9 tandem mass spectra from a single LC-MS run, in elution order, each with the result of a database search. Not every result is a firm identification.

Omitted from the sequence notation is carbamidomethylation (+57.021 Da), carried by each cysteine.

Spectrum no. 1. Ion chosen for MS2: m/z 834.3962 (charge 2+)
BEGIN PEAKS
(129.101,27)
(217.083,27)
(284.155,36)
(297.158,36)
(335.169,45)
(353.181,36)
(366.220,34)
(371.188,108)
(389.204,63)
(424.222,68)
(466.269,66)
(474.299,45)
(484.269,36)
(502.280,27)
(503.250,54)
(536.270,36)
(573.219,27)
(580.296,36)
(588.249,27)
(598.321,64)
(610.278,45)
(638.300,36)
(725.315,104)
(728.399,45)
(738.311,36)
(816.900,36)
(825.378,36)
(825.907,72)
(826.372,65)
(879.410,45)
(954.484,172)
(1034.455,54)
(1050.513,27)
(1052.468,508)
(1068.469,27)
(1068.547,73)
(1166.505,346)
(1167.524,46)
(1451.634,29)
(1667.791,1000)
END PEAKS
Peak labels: y5 (638.300); y6 +S (725.315); y7 +T (826.372); y9 +PE (1052.468); y10 +N (1166.505); b4 (389.204); b5 +I (502.280); y1-H2O (129.101); y7-H3PO4 (728.399); y9-H3PO4 (954.484); y9-H2O (1034.455); y10-H3PO4 (1068.547); b4-H2O (371.188); b5-H2O (484.269); b6-H2O (598.321); precursor-H2O++ (825.378); precursor (1667.791)
Ranked matches:
1. ISTSINPETSVQS(+79.97)PK, 90%
Formula: C67H115N18O29P
Calculated mass: 1666.7815 Da
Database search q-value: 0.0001

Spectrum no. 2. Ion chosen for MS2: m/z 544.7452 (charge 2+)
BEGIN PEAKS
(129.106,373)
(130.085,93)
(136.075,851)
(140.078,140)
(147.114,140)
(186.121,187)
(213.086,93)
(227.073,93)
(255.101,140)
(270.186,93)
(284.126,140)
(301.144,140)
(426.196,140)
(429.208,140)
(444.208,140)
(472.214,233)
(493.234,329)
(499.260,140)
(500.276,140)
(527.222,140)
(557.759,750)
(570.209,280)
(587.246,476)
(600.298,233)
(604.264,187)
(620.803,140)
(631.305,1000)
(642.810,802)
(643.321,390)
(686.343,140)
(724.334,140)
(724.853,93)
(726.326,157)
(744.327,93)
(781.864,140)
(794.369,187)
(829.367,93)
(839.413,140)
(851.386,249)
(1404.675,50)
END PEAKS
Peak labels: -
Ranked matches: unidentified

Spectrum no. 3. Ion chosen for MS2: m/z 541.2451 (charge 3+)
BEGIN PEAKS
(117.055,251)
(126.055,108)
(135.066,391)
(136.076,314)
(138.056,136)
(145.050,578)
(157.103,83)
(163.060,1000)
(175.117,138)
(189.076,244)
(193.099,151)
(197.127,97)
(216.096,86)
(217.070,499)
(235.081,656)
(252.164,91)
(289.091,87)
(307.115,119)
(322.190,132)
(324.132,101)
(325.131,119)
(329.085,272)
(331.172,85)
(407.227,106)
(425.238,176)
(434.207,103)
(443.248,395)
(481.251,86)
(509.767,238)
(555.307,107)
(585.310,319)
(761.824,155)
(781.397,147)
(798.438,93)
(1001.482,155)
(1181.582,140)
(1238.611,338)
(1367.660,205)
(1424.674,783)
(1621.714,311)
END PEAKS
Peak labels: -
Ranked matches: none found

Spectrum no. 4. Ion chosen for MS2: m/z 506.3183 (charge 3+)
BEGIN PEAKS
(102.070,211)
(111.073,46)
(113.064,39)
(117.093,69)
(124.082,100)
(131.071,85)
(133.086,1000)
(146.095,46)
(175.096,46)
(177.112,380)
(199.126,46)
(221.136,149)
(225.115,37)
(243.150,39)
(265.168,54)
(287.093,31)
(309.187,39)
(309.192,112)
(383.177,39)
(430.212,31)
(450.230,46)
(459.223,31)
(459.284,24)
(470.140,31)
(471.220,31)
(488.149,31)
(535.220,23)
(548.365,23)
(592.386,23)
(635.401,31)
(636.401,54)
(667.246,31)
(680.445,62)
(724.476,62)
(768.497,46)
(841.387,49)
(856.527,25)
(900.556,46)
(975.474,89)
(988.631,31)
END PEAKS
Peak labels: -
Ranked matches: no peptide assigned

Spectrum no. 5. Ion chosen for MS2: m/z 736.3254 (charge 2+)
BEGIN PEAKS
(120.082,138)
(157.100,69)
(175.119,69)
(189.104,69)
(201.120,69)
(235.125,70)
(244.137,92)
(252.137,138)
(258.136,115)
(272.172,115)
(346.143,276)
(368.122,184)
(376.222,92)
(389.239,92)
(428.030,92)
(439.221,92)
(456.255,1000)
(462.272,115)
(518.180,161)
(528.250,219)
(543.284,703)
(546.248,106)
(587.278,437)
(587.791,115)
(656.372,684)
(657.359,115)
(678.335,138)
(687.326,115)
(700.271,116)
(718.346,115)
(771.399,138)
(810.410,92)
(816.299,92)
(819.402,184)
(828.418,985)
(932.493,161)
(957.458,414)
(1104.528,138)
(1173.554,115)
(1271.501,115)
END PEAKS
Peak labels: y1 +R (175.119); y2 +P (272.172); y4 +PS (456.255); y5 +S (543.284); y6 +L (656.372); y7 +D (771.399); y8 +G (828.418); y9 +E (957.458); y10 +F (1104.528); b2 +LS (201.120); b3 +S(+79.97) (368.122); y4-NH3 (439.221); y8-H2O (810.410); y11-H3PO4 (1173.554); y11-H3PO4++ (587.278); b5-H3PO4 (546.248); precursor-H3PO4++ (687.326); imm. F (120.082)
Ranked matches:
1. LSS(+79.97)FEGDLSPSPR, 95%
Formula: C60H95N16O25P
Calculated mass: 1470.6392 Da
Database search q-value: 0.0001

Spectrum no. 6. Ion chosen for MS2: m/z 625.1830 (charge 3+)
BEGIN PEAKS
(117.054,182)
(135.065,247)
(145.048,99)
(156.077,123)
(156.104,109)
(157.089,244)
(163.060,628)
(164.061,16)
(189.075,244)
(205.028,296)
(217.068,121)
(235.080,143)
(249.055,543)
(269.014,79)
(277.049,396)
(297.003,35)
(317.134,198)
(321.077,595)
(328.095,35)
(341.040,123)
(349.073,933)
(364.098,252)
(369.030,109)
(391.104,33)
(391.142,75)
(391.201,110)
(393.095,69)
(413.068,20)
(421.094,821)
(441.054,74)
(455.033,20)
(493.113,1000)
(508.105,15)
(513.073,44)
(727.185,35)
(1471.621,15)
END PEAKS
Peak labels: -
Ranked matches: no reliable match

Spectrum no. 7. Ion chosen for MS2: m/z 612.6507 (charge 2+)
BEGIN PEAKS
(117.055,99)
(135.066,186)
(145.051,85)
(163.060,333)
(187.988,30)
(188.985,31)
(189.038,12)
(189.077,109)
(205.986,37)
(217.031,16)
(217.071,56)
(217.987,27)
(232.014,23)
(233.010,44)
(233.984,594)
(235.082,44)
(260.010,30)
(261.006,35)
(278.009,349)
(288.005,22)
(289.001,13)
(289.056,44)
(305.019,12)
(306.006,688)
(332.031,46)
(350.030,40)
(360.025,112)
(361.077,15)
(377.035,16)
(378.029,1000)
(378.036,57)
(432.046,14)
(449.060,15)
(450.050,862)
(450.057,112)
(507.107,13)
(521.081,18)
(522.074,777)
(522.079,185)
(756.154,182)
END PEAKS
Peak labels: -
Ranked matches: no peptide assigned

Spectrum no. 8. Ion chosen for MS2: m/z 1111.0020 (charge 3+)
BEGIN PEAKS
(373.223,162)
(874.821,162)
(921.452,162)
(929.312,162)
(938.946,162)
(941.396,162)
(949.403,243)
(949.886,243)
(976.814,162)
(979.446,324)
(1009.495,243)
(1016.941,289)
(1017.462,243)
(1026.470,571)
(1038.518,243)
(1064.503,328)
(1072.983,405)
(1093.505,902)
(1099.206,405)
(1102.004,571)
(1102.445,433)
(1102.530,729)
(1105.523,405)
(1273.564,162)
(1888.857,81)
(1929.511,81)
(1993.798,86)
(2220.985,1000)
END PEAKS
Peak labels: -
Ranked matches: unassigned

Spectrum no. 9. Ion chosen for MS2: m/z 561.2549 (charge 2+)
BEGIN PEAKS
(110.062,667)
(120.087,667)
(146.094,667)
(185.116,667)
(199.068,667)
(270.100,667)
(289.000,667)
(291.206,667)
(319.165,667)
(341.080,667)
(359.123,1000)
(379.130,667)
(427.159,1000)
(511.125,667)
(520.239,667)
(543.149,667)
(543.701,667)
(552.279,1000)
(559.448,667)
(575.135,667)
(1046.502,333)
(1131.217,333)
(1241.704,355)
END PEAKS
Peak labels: -
Ranked matches: no confident match

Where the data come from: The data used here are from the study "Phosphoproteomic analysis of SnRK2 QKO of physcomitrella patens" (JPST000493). Conditions of this sample: organism: Physcomitrella patens. Protein cleavage by trypsin. What were the spectra measured on? TripleTOF 5600.